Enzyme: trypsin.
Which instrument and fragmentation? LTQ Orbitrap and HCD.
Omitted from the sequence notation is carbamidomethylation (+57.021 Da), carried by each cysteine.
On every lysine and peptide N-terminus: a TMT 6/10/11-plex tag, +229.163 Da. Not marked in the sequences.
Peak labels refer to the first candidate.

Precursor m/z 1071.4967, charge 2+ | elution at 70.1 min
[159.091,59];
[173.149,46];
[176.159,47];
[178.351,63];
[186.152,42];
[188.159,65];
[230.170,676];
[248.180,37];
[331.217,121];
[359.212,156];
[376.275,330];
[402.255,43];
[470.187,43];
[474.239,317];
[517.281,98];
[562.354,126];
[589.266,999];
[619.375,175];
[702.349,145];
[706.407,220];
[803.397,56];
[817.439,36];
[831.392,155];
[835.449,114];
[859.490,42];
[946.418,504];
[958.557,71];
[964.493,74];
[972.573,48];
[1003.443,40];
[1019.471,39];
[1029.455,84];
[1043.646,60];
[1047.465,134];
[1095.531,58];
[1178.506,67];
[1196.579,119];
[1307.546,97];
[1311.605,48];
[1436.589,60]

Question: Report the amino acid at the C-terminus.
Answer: Lysine [K].

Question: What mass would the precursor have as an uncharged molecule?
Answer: The m/z less the proton mass (1.00728), all multiplied by 2, is 2140.979 Da.

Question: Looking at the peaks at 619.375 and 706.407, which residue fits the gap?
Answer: gap=87.032; residue=serine (S); residue mass=87.032

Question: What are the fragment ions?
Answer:
ion	m/z
imm W	159.091
tag ion	230.170
a1	331.217
b1	359.212
y1	376.275
b2	474.239
y2	562.354
b3	589.266
y3	619.375
b4	702.349
y4	706.407
a5	803.397
y5-H2O	817.439
b5	831.392
y5	835.449
b6	946.418
y6	964.493
a7	1019.471
b7-H2O	1029.455
b7	1047.465
y7	1095.531
b8	1178.506
y8	1196.579
b9	1307.546
y9	1311.605
b10	1436.589

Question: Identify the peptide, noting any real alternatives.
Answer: EDDIEDTMEESGWK, high

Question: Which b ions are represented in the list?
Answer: b1, b2, b3, b4, b5, b6, b7, b8, b9 and b10.

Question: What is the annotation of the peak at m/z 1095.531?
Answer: m/z 1095.531 = y7; the last 7 residues (MEESGWK), charge 1+.

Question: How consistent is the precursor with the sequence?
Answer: Compared with the calculated m/z (1071.5011), the error amounts to -4.1 ppm.

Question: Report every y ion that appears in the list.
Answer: y1, y2, y3, y4, y5, y6, y7, y8 and y9.